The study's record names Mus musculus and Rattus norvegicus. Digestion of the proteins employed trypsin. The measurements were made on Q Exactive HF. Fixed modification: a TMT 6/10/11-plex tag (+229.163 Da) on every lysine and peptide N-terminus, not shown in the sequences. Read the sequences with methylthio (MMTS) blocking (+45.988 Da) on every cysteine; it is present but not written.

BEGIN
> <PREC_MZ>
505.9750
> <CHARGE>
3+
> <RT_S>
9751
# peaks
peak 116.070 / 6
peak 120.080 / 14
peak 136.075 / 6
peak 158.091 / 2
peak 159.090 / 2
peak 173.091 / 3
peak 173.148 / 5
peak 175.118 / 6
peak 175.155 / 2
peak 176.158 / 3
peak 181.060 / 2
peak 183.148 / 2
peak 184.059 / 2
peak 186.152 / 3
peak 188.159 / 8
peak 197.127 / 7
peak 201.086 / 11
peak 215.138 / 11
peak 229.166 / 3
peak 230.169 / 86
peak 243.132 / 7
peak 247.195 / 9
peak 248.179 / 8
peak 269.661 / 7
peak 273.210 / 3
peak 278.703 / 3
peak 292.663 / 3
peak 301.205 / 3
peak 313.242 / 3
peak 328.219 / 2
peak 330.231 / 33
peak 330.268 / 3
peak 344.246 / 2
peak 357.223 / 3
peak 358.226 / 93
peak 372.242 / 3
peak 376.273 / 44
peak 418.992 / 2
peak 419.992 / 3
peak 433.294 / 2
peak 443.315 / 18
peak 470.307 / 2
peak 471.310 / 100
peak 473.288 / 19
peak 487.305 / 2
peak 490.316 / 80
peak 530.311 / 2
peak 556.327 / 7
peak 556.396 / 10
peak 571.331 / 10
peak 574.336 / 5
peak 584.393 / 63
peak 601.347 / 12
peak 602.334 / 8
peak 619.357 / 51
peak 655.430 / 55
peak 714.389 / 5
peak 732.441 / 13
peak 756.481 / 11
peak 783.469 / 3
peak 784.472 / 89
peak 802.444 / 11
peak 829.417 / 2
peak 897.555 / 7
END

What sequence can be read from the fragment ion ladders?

The precursor m/z of 505.9750 at charge 3+ translates to a neutral mass of 1514.903 Da.

y series, reading in from the C-terminus, initial value water plus a proton (19.018):
y1 376.273: +357.255 = K(+229.16)
y2 490.316: +114.043 = N
y3 619.357: +129.041 = E
y4 732.441: +113.084 = L/I
MH+ exceeds the last y ion by 783.47, corresponding to a gap, left open

From a start of one proton (1.007), the b ions read from the N-terminal end:
b1 358.226: +357.219 = Q with the terminal +229.16
b2 471.310: +113.084 = L/I
b3 584.393: +113.083 = L/I
b4 655.430: +71.037 = A
b5 784.472: +129.042 = E
b6 897.555: +113.083 = L/I
From the last b ion to the whole peptide (MH+, less water): 600.34 = a gap, left open

The spectrum is assigned to QLIAELENK, calculated mass 1514.907 Da. These steps cannot tell L from I.

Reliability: 0.99
Annotated peaks:
b2	471.310
b1	358.226
b5	784.472
intact tag	230.169
y2	490.316
b3	584.393
b4	655.430
y3	619.357
y1	376.273
a1	330.231
y2-NH3	473.288
a2	443.315
y4	732.441
y3-H2O	601.347
internal EL-CO	215.138
a5	756.481
internal AE	201.086
y8-NH3(2+)	571.331
a3	556.396
y3-NH3	602.334
b6	897.555
internal EL	243.132
internal AE-CO	173.091